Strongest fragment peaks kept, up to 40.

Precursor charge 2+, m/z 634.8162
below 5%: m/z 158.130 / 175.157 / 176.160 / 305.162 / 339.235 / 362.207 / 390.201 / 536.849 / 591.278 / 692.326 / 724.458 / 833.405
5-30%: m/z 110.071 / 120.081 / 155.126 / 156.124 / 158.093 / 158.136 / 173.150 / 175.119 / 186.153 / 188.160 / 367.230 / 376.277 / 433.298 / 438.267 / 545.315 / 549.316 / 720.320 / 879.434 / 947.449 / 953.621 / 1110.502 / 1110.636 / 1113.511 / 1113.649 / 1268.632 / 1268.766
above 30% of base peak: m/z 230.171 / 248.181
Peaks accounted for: 120.08 is immonium F; 158.09 is y1-NH3+; 175.12 is y1+; 230.17 is whole tag; 305.16 is y2-NH3+; 362.21 is a1+; 390.20 is b1+; 549.32 is y4+; 591.28 is b4+; 692.33 is a5+; 720.32 is b5+; 833.41 is b6+; 879.43 is y8+; 947.45 is b7+; 1268.63 is precursor+
Candidate: [TMT6plex]-C[Carbamidomethyl]GGSELNFR, probability 0.99
Matched intensity: 41% | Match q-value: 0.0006 | Organism: Homo sapiens | Neutral mass: 1267.618 Da

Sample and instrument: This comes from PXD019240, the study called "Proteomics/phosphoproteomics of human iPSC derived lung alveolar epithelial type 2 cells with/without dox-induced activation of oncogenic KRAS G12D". The biological source of the sample is Homo sapiens. The sample: strain: iPSC line with NKX2-1 GFP and SFTPC tdTomato reporters; material: iPSC-derived alveolar epithelial type 2 cells; genotype: doxycycline-inducible KRAS G12D in AAVS1; extract: whole proteome; tmt mix: doxycycline vs vehicle. The digesting enzyme was trypsin. The instrument was Q Exactive HF-X. Where isotope peaks gave a fragment's charge, it was converted to its singly charged m/z.